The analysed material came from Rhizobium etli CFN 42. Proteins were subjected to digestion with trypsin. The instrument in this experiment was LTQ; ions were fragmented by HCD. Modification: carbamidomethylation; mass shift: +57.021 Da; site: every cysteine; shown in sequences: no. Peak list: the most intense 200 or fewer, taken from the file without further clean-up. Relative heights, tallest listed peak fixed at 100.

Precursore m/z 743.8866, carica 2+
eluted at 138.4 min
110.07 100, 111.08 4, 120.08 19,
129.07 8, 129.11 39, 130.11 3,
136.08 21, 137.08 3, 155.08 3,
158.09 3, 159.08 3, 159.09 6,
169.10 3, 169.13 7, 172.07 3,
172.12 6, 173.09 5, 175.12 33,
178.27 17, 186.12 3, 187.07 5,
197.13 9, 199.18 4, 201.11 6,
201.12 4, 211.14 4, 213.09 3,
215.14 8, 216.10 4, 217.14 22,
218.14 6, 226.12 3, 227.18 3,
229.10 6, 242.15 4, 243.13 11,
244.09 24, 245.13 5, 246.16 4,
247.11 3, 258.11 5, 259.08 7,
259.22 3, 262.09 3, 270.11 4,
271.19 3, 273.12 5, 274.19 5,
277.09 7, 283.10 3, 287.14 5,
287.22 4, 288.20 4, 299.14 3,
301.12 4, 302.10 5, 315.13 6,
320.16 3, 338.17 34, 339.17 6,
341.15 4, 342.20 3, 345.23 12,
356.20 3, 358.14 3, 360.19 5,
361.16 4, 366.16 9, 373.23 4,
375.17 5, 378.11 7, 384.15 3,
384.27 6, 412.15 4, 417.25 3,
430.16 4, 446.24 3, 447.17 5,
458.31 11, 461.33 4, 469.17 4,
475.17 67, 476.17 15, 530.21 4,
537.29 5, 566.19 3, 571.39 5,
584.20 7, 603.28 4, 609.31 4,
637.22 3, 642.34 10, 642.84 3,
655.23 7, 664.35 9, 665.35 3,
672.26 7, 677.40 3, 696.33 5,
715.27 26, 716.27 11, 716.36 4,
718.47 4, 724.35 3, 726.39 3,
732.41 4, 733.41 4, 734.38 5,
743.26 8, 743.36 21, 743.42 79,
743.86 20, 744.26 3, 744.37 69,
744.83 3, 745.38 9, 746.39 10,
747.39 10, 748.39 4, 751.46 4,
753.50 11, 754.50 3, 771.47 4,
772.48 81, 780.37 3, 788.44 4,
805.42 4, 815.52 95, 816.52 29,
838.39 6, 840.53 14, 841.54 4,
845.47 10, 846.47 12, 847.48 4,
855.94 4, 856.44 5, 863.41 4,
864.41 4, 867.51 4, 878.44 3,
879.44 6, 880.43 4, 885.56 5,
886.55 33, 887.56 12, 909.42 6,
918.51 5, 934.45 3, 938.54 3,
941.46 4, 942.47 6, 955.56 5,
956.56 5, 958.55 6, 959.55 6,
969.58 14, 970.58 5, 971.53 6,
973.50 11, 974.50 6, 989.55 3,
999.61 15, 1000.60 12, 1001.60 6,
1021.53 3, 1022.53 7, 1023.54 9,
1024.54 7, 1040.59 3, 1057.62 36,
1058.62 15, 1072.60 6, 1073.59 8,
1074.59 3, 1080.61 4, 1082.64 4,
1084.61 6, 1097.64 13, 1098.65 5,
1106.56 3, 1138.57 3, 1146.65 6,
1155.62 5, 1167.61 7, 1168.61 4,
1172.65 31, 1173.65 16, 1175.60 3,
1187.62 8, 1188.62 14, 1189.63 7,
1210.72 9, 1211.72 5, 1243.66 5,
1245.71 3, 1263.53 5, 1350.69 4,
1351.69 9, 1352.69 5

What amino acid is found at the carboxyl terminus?
That is arginine (R).

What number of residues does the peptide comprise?
Residues: 15.

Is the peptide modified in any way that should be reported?
None.

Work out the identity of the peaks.
y1 175.12
y2 288.20
y3 345.23
y4 458.31
y5 571.39
y6 718.47
y7 815.52
y8 886.55
y10 1057.62
y11 1172.65
b2 129.07
b3 244.09
b4 315.13
b5 430.16
b8 672.26
y1-NH3 158.09
y10-NH3 1040.59
y11-NH3 1155.62
b5-H2O 412.15
b6-H2O 469.17
b7-NH3 584.20
b8-NH3 655.23
a3 216.10
a4 287.14
internal ADA 258.11
internal DAD 302.10
internal ADGN 358.14
immonium F 120.08
y7 iso1 816.52
y8 iso1 887.56
y10 iso1 1058.62
y11 iso1 1173.65

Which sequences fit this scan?
GADADGNAPFLLGIR
Confidence in the match: 85%
Runners-up: another sequence or form 15%

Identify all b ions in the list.
b2, b3, b4, b5 and b8.

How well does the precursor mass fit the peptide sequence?
From the calculated m/z, 743.8861, an error of +0.7 ppm follows.